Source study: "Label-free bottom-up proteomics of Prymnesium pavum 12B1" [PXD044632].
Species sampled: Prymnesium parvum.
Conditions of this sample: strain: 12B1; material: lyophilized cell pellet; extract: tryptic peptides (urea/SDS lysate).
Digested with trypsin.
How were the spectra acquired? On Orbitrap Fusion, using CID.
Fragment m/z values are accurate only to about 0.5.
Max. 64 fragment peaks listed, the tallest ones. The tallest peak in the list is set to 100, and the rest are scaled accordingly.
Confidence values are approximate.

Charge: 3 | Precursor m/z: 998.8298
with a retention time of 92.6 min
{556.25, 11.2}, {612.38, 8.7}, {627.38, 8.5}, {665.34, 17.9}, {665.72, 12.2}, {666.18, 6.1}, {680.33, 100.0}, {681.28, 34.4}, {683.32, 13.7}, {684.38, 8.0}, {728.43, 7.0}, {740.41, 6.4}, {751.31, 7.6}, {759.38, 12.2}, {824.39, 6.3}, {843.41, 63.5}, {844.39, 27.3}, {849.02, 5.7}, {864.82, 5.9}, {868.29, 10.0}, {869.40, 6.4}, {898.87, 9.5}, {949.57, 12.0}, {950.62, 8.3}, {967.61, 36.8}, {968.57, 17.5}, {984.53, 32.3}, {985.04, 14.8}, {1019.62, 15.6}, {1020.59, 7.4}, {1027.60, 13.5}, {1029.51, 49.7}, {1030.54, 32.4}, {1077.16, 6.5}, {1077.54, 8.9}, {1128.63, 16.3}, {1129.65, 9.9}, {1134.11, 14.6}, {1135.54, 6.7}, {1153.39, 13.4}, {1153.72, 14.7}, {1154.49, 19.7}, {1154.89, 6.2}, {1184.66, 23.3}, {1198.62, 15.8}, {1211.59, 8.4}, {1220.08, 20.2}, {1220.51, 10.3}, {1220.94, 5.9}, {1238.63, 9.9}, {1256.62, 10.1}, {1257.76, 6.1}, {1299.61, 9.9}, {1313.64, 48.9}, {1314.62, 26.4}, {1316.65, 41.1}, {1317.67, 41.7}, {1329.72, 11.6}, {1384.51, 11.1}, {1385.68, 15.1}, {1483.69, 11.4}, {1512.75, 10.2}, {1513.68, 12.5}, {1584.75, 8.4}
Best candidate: AEELLATNGQPAAGGIGDPGRPFIADVDSR 0.90
Molecular formula: C128H204N38O45
Cleavages seen: 9 of 29
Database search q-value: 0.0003
Taxon: Prymnesium parvum
Observed mass: 2993.468 Da
Stretches of unproven order: A1-L5, G9-Q10, P11-A13, G14-I16, G17-D18, P19-R21, P22-R30
Matched peaks: b5 = 556.25, b6 = 627.38, y12^2 = 665.34, b7 = 728.43, y14^2 = 751.31, y17^2 = 864.82, y20^2 = 984.53, y9 = 1019.62, y9+i = 1020.59, b10 = 1027.60, y22^2 = 1077.16, y23^2 = 1134.11, y24^2 = 1184.66, y25^2 = 1220.08, a13 = 1238.63, y12 = 1329.72, y14-18 = 1483.69